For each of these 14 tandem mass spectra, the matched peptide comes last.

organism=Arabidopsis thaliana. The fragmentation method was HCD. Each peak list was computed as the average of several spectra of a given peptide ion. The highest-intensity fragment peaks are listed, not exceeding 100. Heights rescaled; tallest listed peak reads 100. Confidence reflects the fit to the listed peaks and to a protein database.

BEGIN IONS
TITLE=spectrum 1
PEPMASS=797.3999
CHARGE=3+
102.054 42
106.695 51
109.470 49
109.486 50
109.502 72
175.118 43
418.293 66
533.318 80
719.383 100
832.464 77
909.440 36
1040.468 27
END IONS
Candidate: [iTRAQ8plex]-LN[Deamidated]GELLEEFMTENFTAAR (0.90)
Monoisotopic mass: 2389.1778 Da
Backbone bonds with an ion: 7 of 17
Stretches of unproven order: G3-E4, L6-F9, T11-A17
Fragment assignments: 719.383 = b4 | 533.318 = b2 | 832.464 = b5 | 418.293 = b1 | 175.118 = y1 | 102.054 = Imm-E | 909.440 = y8 | 1040.468 = y9

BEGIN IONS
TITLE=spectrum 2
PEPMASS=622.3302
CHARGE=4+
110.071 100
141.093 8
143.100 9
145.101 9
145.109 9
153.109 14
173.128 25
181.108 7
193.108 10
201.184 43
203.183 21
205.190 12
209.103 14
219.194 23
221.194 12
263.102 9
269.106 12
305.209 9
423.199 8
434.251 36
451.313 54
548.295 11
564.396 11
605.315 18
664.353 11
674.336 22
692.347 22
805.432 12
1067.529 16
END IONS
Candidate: [iTRAQ8plex]-ENGSLFDVAHMC[Carbamidomethyl]GLSLK[iTRAQ8plex] (0.99)
Monoisotopic mass: 2485.2919 Da
Backbone bonds with an ion: 8 of 16
Stretches of unproven order: F6-D7, V8-S15
Fragment assignments: 110.071 = Imm-H | 451.313 = y1 | 434.251 = b1 | 674.336 = b4-H2O | 692.347 = b4 | 605.315 = b3 | 1067.529 = b7 | 209.103 = int AH | 805.432 = b5 | 269.106 = int HM | 564.396 = y2 | 548.295 = b2 | 664.353 = a4 | 263.102 = int FD | 305.209 = tag ion | 423.199 = int DVAH | 181.108 = int AH-CO

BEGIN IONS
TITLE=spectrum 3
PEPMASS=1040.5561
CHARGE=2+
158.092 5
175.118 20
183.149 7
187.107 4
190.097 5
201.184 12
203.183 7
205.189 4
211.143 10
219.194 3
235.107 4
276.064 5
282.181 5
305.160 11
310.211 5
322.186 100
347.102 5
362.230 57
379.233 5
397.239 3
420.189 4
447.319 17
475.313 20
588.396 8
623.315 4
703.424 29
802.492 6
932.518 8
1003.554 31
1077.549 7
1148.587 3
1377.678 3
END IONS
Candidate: [iTRAQ8plex]-GILDVC[Carbamidomethyl]DAPLVSVDFR (0.99)
Monoisotopic mass: 2079.0977 Da
Backbone bonds with an ion: 10 of 15
Stretches of unproven order: C6-D7, P9-V11, S12-D14
Fragment assignments: 322.186 = y2 | 362.230 = b1 | 1003.554 = y9 | 703.424 = b4 | 475.313 = b2 | 175.118 = y1 | 447.319 = a2 | 305.160 = y2-NH3 | 211.143 = int PL | 932.518 = y8 | 588.396 = b3 | 1077.549 = b7 | 183.149 = int PL-CO | 802.492 = b5 | 310.211 = int PLV | 347.102 = int C[Carbamidomethyl]DA | 158.092 = y1-NH3 | 282.181 = int APL | 276.064 = int C[Carbamidomethyl]D | 623.315 = y5 | 187.107 = int VS | 420.189 = y3-NH3 | 1377.678 = y12 | 397.239 = int PLVS | 1148.587 = b8

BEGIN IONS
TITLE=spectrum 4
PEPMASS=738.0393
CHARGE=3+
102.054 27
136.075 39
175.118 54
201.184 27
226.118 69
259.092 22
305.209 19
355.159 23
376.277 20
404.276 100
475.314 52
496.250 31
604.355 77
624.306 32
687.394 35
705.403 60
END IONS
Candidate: [iTRAQ8plex]-VAETPQESAEEIQSYAR (0.90)
Monoisotopic mass: 2211.0962 Da
Backbone bonds with an ion: 7 of 16
Stretches of unproven order: P5-I12, S14-A16
Fragment assignments: 404.276 = b1 | 604.355 = b3 | 226.118 = int PQ | 705.403 = b4 | 175.118 = y1 | 475.314 = b2 | 136.075 = Imm-Y | 687.394 = b4-H2O | 624.306 = y5 | 496.250 = y4 | 102.054 = Imm-E | 355.159 = int PQE | 259.092 = int EE | 376.277 = a1 | 305.209 = tag ion

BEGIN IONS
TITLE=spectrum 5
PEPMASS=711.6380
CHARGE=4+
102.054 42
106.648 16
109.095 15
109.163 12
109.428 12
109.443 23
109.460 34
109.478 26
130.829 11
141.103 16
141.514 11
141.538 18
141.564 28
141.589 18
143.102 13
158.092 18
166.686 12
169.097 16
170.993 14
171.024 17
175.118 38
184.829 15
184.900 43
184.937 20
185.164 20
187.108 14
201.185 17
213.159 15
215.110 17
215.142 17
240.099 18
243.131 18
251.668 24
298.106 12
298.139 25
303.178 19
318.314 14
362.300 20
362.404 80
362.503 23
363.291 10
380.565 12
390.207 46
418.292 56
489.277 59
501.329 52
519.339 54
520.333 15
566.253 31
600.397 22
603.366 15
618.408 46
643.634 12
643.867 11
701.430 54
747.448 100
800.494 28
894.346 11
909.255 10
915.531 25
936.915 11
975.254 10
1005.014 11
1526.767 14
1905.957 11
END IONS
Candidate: [iTRAQ8plex]-LTVEPAEGGEQSILEADVVLVSAGR (0.90)
Monoisotopic mass: 2842.5231 Da
Backbone bonds with an ion: 11 of 24
Stretches of unproven order: P5-A6, E7-D17, V19-L20, A23-G24
Fragment assignments: 747.448 = b4 | 489.277 = y5 | 418.292 = b1 | 519.339 = b2 | 701.430 = y7 | 501.329 = b2-H2O | 618.408 = b3 | 390.207 = y4 | 102.054 = Imm-E | 175.118 = y1 | 800.494 = y8 | 298.139 = int EPA | 915.531 = b6 | 600.397 = b3-H2O | 185.164 = int VL-CO | 303.178 = y3 | 243.131 = int LE | 158.092 = y1-NH3 | 215.110 = y2-NH3 | 215.142 = int LE-CO | 169.097 = int PA | 141.103 = int PA-CO | 213.159 = int VL | 187.108 = int VS

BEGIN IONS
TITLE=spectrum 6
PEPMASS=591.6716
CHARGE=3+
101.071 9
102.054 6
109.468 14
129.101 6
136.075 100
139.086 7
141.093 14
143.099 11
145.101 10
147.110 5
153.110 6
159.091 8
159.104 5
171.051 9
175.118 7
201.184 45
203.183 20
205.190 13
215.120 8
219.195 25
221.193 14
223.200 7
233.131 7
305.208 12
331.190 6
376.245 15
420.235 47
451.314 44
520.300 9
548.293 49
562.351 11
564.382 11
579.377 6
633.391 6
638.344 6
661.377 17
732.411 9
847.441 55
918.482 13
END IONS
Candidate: [iTRAQ8plex]-DQLADALYQK[iTRAQ8plex] (0.99)
Monoisotopic mass: 1771.9930 Da
Backbone bonds with an ion: 8 of 9
Stretches of unproven order: L7-Y8
Fragment assignments: 136.075 = Imm-Y | 847.441 = b5 | 548.293 = b2 | 420.235 = b1 | 451.314 = y1 | 661.377 = b3 | 918.482 = b6 | 305.208 = tag ion | 562.351 = y2-NH3 | 732.411 = b4 | 101.071 = Imm-Q | 520.300 = a2 | 633.391 = a3 | 579.377 = y2

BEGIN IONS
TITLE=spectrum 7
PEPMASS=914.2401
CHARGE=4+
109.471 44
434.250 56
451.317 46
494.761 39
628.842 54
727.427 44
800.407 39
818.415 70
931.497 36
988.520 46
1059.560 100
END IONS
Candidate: [iTRAQ8plex]-EGPETIGAFIAEPVMGAGGVIPPPATYFEK[iTRAQ8plex] (0.90)
Monoisotopic mass: 3652.9312 Da
Backbone bonds with an ion: 8 of 29
Stretches of unproven order: G2-T5, F9-P22, P23-Y27, F28-E29
Fragment assignments: 1059.560 = b8 | 818.415 = b5 | 434.250 = b1 | 628.842 = y8++ | 451.317 = y1 | 988.520 = b7 | 727.427 = y3 | 800.407 = b5-H2O | 931.497 = b6

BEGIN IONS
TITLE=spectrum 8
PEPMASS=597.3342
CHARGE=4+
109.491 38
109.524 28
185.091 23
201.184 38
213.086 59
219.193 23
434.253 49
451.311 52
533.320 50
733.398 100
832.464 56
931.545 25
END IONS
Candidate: [iTRAQ8plex]-EVAEVVQSSVLPDMFK[iTRAQ8plex] (0.90)
Monoisotopic mass: 2385.3075 Da
Backbone bonds with an ion: 6 of 15
Stretches of unproven order: A3-E4, Q7-F15
Fragment assignments: 733.398 = b4 | 213.086 = int PD | 832.464 = b5 | 451.311 = y1 | 533.320 = b2 | 434.253 = b1 | 931.545 = b6 | 185.091 = int PD-CO

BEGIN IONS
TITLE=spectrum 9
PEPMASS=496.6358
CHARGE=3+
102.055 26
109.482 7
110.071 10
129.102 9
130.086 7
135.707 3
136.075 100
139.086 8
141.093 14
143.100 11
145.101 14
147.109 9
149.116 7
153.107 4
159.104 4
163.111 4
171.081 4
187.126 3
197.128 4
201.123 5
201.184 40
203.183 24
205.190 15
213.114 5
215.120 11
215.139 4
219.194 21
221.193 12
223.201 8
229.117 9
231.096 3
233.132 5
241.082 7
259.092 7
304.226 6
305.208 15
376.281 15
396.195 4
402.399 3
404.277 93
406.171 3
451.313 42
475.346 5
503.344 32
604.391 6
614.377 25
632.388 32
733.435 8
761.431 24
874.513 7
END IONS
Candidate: [iTRAQ8plex]-VVEEIYK[iTRAQ8plex] (0.99)
Monoisotopic mass: 1486.8857 Da
Backbone bonds with an ion: 6 of 6
Stretches of unproven order: none
Fragment assignments: 136.075 = Imm-Y | 404.277 = b1 | 451.313 = y1 | 503.344 = b2 | 632.388 = b3 | 102.055 = Imm-E | 614.377 = y2 | 761.431 = b4 | 305.208 = tag ion | 376.281 = a1 | 229.117 = int VE | 733.435 = a4 | 241.082 = int EE-H2O | 259.092 = int EE | 874.513 = b5 | 604.391 = a3 | 201.123 = int VE-CO | 475.346 = a2 | 231.096 = int EE-CO

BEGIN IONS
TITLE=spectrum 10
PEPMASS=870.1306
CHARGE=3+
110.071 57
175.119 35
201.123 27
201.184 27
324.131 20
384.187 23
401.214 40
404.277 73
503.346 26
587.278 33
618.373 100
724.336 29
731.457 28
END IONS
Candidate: [iTRAQ8plex]-VVDLQEELDIDVLVHGEPER (0.90)
Monoisotopic mass: 2607.3699 Da
Backbone bonds with an ion: 8 of 19
Stretches of unproven order: Q5-V14, G16-E17, P18-E19
Fragment assignments: 618.373 = b3 | 404.277 = b1 | 110.071 = Imm-H | 401.214 = y3 | 175.119 = y1 | 587.278 = y5 | 724.336 = y6 | 731.457 = b4 | 503.346 = b2 | 384.187 = y3-NH3 | 324.131 = int HGE

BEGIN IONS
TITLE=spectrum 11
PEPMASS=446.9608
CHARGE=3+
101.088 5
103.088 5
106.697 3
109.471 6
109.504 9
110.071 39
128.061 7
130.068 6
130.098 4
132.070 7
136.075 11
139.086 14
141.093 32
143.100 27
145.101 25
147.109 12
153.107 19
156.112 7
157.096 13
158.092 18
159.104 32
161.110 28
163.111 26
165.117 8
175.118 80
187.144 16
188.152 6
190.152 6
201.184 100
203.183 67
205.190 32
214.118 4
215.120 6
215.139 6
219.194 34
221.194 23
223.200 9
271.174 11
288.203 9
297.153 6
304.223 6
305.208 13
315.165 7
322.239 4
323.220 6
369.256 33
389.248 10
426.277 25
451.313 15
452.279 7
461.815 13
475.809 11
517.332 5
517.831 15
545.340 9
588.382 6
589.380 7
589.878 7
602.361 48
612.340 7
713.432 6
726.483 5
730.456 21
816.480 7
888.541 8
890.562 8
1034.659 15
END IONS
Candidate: [iTRAQ8plex]-K[iTRAQ8plex]GGVTLR (0.99)
Monoisotopic mass: 1337.8604 Da
Backbone bonds with an ion: 6 of 6
Stretches of unproven order: none
Fragment assignments: 175.118 = y1 | 602.361 = y6 | 369.256 = b1++ | 426.277 = b3++ | 158.092 = y1-NH3 | 517.831 = b5-NH3++ | 1034.659 = b5-NH3 | 305.208 = tag ion | 271.174 = y2-NH3 | 475.809 = b4++ | 389.248 = y3 | 288.203 = y2 | 545.340 = y5 | 315.165 = int GGVT | 517.332 = b5-H2O++ | 214.118 = int GGV

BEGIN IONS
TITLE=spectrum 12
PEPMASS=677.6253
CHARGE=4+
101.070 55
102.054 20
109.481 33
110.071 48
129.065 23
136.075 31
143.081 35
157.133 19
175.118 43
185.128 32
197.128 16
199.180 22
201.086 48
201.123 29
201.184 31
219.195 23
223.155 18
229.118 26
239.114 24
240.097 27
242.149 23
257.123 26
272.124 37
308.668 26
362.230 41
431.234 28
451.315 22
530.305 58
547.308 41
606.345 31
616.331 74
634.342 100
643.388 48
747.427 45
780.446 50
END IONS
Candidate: [iTRAQ8plex]-GQGSIQQLLAAEVEAQHIVNAAR (0.90)
Monoisotopic mass: 2706.4720 Da
Backbone bonds with an ion: 9 of 22
Stretches of unproven order: Q2-G3, Q6-Q16, N20-A22
Fragment assignments: 634.342 = b4 | 616.331 = b4-H2O | 530.305 = y5 | 101.070 = Imm-Q | 780.446 = y7 | 110.071 = Imm-H | 643.388 = y6 | 201.086 = int AE | 747.427 = b5 | 175.118 = y1 | 547.308 = b3 | 362.230 = b1 | 272.124 = int AAE | 143.081 = int AA | 185.128 = int LA | 606.345 = a4 | 201.123 = int SI | 431.234 = y4 | 257.123 = int QQ | 229.118 = int EV | 242.149 = int IQ | 102.054 = Imm-E | 157.133 = int LA-CO

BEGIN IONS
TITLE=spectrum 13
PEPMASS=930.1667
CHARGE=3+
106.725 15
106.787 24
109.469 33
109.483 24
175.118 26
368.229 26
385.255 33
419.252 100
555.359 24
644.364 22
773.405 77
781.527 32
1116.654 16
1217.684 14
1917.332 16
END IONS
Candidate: [iTRAQ8plex]-NPQEPSC[Carbamidomethyl]LVELTGYDLIGLPLR (0.90)
Monoisotopic mass: 2787.4784 Da
Backbone bonds with an ion: 8 of 21
Stretches of unproven order: P2-Q3, P5-L11, T12-D15, G18-L19, P20-L21
Fragment assignments: 419.252 = b1 | 773.405 = b4 | 385.255 = y3 | 781.527 = y7 | 368.229 = y3-NH3 | 175.118 = y1 | 555.359 = y5 | 644.364 = b3 | 1217.684 = y11

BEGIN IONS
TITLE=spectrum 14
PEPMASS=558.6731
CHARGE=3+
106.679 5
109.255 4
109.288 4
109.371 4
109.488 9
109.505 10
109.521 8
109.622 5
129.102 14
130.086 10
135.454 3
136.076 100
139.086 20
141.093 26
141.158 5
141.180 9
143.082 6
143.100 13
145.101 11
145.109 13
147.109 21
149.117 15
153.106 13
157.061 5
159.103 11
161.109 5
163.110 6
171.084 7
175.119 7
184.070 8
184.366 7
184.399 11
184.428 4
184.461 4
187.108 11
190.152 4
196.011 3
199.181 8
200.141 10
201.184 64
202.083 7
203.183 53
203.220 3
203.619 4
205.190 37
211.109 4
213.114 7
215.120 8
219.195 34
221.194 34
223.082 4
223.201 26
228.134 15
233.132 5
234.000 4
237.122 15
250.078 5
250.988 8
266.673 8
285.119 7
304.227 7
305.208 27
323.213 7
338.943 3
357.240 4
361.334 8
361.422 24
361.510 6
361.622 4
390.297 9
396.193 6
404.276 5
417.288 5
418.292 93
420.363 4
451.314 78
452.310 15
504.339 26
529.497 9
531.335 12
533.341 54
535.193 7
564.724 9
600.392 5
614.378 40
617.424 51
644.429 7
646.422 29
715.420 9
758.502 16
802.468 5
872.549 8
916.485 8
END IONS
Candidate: [iTRAQ8plex]-LNLINSTYK[iTRAQ8plex] (0.99)
Monoisotopic mass: 1672.9973 Da
Backbone bonds with an ion: 6 of 8
Stretches of unproven order: N2-I4
Fragment assignments: 136.076 = Imm-Y | 418.292 = b1 | 451.314 = y1 | 617.424 = a3 | 614.378 = y2 | 305.208 = tag ion | 504.339 = a2 | 758.502 = b4 | 452.310 = y1 isotope | 715.420 = y3 | 390.297 = a1 | 916.485 = y5 | 872.549 = b5 | 802.468 = y4